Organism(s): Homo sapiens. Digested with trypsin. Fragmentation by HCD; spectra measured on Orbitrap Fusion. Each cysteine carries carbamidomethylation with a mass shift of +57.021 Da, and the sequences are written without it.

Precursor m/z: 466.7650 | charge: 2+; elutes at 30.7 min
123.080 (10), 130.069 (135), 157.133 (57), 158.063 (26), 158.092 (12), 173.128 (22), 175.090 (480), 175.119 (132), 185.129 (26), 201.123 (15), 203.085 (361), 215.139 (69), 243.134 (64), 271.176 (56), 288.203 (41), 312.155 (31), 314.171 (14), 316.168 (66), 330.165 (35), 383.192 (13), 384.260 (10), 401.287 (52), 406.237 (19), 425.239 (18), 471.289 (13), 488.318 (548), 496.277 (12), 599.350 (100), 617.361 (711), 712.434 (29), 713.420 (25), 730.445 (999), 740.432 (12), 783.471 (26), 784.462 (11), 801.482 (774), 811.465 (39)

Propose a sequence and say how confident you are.
MALESILR
Confidence: high
Other possibilities: none

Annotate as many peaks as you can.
{"157.133": "internal AL-CO", "158.092": "y1-NH3+", "173.128": "internal SI-CO", "175.090": "a2+", "175.119": "y1+", "185.129": "internal AL", "201.123": "internal SI", "203.085": "b2+", "215.139": "internal LE-CO", "243.134": "internal LE", "271.176": "y2-NH3+", "288.203": "y2+", "312.155": "internal LES-H2O", "314.171": "internal ALE", "316.168": "b3+", "330.165": "internal LES", "384.260": "y3-NH3+", "401.287": "y3+", "471.289": "y4-NH3+", "488.318": "y4+", "599.350": "y5-H2O+", "617.361": "y5+", "712.434": "y6-H2O+", "713.420": "y6-NH3+", "730.445": "y6+", "783.471": "y7-H2O+", "784.462": "y7-NH3+", "801.482": "y7+"}

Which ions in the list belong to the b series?
b2 and b3.

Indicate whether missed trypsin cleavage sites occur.
None.